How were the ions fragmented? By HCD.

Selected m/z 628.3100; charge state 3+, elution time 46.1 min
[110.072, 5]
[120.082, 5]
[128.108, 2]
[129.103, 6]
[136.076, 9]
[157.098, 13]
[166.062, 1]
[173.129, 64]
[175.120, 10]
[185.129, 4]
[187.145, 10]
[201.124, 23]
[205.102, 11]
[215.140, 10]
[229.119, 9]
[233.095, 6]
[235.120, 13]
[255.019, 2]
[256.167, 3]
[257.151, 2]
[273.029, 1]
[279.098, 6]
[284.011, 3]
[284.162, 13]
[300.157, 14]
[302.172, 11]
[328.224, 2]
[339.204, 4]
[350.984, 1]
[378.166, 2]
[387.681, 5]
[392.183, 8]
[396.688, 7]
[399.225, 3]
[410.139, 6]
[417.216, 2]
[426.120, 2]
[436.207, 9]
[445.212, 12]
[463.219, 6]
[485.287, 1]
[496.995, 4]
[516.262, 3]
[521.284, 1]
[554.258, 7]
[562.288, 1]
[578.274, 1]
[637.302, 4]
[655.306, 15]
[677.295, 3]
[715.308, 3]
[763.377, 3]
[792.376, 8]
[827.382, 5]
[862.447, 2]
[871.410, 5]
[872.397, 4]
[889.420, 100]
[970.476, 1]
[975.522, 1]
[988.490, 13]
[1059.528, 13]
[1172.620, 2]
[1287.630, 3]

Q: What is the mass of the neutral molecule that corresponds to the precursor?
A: That works out to 1881.908 Da: (m/z − 1.00728) × 3.

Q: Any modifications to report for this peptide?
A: No, none.

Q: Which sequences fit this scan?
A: SLTMYDLAVPHTSYER (99%)

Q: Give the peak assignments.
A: [(110.07, "immonium H"), (136.08, "immonium Y"), (173.13, "a2"), (175.12, "y1"), (185.13, "internal-LA"), (187.15, "internal-LT-CO"), (201.12, "b2"), (205.10, "internal-TM-CO"), (215.14, "internal-LT"), (229.12, "internal-DL"), (233.10, "internal-TM"), (235.12, "internal-PH"), (279.10, "internal-YD"), (284.16, "b3-H2O"), (300.16, "internal-DLA"), (302.17, "b3"), (387.68, "y6-H2O²⁺"), (392.18, "internal-YDL"), (396.69, "y6²⁺"), (399.23, "internal-DLAV"), (410.14, "internal-MYD"), (436.21, "y7-H2O²⁺"), (445.21, "y7²⁺"), (463.22, "internal-YDLA"), (554.26, "y4"), (637.30, "y5-H2O"), (655.31, "y5"), (715.31, "internal-PHTSYE"), (792.38, "y6"), (871.41, "y7-H2O"), (872.40, "y7-NH3"), (889.42, "y7"), (970.48, "y8-H2O"), (988.49, "y8"), (1059.53, "y9"), (1172.62, "y10"), (1287.63, "y11")]

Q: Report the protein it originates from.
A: THO complex subunit 2 (THOC2, Q8NI27), residues 886 to 901.

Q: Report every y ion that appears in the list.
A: y1, y4, y5, y6, y7, y8, y9, y10 and y11.

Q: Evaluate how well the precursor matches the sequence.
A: Compared with the calculated m/z (628.3050), the error amounts to +8.0 ppm.